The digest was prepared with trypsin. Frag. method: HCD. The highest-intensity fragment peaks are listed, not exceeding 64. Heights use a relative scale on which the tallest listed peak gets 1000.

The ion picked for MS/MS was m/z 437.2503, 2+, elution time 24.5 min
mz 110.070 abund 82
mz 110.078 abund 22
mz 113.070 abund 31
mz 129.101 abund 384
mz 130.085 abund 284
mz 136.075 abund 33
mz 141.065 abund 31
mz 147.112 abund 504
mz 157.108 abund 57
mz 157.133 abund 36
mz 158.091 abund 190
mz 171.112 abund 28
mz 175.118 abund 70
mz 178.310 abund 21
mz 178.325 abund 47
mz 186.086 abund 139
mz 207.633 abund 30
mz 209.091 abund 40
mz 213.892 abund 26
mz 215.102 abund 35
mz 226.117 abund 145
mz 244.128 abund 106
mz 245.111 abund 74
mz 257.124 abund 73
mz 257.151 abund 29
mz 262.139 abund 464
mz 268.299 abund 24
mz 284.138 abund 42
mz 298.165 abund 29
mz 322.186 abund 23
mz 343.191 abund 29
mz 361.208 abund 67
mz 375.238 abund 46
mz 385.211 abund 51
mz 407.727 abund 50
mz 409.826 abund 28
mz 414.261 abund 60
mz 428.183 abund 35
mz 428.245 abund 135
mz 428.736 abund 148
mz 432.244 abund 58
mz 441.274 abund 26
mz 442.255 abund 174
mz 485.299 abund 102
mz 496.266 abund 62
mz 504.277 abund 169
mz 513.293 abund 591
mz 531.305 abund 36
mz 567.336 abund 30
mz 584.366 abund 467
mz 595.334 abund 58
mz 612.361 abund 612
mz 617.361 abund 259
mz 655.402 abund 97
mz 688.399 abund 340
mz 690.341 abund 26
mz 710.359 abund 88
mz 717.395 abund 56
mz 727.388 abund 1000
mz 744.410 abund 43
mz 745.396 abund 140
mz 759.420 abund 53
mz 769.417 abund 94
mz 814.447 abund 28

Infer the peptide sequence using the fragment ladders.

With a charge of 2+, the precursor at m/z 437.2503 amounts to 872.486 Da as a neutral molecule.

Take water plus a proton (19.018) as the start and read the y series from the C-terminus:
y1 147.112: +128.094 = K
y2 262.139: +115.027 = D
y3 361.208: +99.069 = V
y4 432.244: +71.036 = A
y5 531.305: +99.061 = V
y6 717.395: +186.090 = W
Step from the final y ion to the whole peptide (MH+): 156.10 = R

b ions in order from the N-terminus, measured from a proton (1.007):
b2 343.191: +342.184 = a gap that could be R + W
b3 442.255: +99.064 = V
b4 513.293: +71.038 = A
b5 612.361: +99.068 = V
b6 727.388: +115.027 = D
What is left from the last b ion to MH+ less water: 128.09 = K

Answer: the peptide is RWVAVDK, with calculated mass 872.487 Da.

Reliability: very high
Fragment ions: 129.101 y1-H2O | 130.085 y1-NH3 | 147.112 y1 | 171.112 internal VA | 215.102 internal VD | 244.128 y2-H2O | 245.111 y2-NH3 | 257.151 b4²⁺ | 262.139 y2 | 298.165 b5-NH3²⁺ | 343.191 b2 | 361.208 y3 | 414.261 a3 | 428.245 p-H2O²⁺ | 428.736 p-NH3²⁺ | 432.244 y4 | 442.255 b3 | 485.299 a4 | 496.266 b4-NH3 | 513.293 b4 | 531.305 y5 | 584.366 a5 | 595.334 b5-NH3 | 612.361 b5 | 710.359 b6-NH3 | 717.395 y6 | 727.388 b6